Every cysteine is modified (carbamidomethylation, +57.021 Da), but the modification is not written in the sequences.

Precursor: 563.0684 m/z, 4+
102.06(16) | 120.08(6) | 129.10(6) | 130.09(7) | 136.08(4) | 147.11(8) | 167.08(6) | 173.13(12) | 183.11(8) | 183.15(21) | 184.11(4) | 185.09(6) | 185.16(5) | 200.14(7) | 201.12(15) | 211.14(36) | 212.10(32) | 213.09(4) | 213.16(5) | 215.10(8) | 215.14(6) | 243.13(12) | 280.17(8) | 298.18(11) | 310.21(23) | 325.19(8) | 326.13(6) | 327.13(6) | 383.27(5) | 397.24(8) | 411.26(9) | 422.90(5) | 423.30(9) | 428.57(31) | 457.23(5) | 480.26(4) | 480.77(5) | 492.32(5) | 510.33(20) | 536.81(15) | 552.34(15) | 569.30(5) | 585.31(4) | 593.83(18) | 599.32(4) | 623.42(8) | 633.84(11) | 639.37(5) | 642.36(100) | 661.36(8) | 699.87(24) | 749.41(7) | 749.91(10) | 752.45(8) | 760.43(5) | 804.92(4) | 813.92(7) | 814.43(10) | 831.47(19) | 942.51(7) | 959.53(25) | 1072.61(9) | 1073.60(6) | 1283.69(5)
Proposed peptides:
#1 LSPLVLEVDPNIQAVRTQEK	99%
Precursor mass error: +0.8 ppm; Share of listed intensity explained: 93%; Cleavages seen: 15 of 19; Protein match: Keratin, type II cytoskeletal 8 (KRT8, P05787); Position in protein: 73-92; Species: Homo sapiens; Neutral mass: 2248.244 Da
Peak assignments: 642.36 y11++ | 211.14 int(PL) | 212.10 int(PN) | 428.57 y11+++ | 959.53 y8 | 699.87 y12++ | 310.21 int(PLV) | 183.15 int(PL-CO) | 510.33 b5 | 831.47 y7 | 593.83 y10++ | 102.06 imm. E | 536.81 y9++ | 201.12 b2 | 552.34 int(PLVLE) | 173.13 a2 | 243.13 int(LE) | 298.18 b3 | 633.84 y11-NH3++ | 749.91 y13++ isotope | 814.43 y7-NH3 | 1072.61 y9 | 411.26 b4 | 423.30 int(PLVL) | 325.19 int(PNI) | 183.11 b2-H2O | 280.17 b3-H2O | 661.36 y5 | 623.42 b6 | 215.10 int(VD) | 752.45 b7 | 397.24 int(SPLV) | 147.11 y1 | 942.51 y8-NH3 | 813.92 y14++ | 130.09 y1-NH3 | 749.41 y13++ | 327.13 int(DPN) | 185.09 int(SP) | 129.10 y1-H2O | 167.08 int(SP-H2O) | 215.14 int(LE-CO) | 383.27 a4 | 760.43 y6 | 492.32 b5-H2O | 213.16 int(LV) | 480.77 y8++ isotope | 185.16 int(LV-CO) | 457.23 int(LEVD) | 213.09 int(DP) | 480.26 y8++ | 804.92 y14-H2O++ | 184.11 int(PN-CO) | 585.31 y10-NH3++

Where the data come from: The sample comes from Homo sapiens. The sample: method: Q Exactive, LC-MS/MS. Peptide fragmentation: HCD.